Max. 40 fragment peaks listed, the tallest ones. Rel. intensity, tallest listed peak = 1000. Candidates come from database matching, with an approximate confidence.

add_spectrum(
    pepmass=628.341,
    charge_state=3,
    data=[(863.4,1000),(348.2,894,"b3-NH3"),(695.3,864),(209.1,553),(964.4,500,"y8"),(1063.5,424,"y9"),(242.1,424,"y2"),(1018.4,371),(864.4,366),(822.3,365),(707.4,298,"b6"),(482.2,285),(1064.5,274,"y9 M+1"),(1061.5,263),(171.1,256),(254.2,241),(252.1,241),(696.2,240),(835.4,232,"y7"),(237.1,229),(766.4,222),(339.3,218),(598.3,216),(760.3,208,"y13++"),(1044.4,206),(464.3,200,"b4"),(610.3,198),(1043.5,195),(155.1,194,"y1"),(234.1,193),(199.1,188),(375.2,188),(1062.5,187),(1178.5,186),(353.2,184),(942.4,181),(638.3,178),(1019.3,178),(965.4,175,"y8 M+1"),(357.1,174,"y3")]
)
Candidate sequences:
1. IDK[+8.0142]VNEIVETNR[+10.0083]PDSK[+8.0142] - 99%
Modified residues: a heavy SILAC label on K3, a heavy SILAC label on R12 and a heavy SILAC label on K16; Molecular formula: C60[13C]18H133N15[15N]8O29; Theoretical neutral mass: 1882.0006 Da; Bonds covered: 9 of 15; Source protein: 26S proteasome non-ATPase regulatory subunit 6 (PSMD6, Q15008); Protein's organism: Homo sapiens; Neutral mass: 1882.001 Da

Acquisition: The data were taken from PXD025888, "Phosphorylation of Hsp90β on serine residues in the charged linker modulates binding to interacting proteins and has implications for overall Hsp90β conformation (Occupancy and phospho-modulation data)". Source species: Homo sapiens. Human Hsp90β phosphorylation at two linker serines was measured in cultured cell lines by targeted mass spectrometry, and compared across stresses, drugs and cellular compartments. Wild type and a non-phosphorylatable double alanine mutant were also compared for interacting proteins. Note that the instrument was Orbitrap Fusion. Fragment m/z values are accurate only to about 0.5.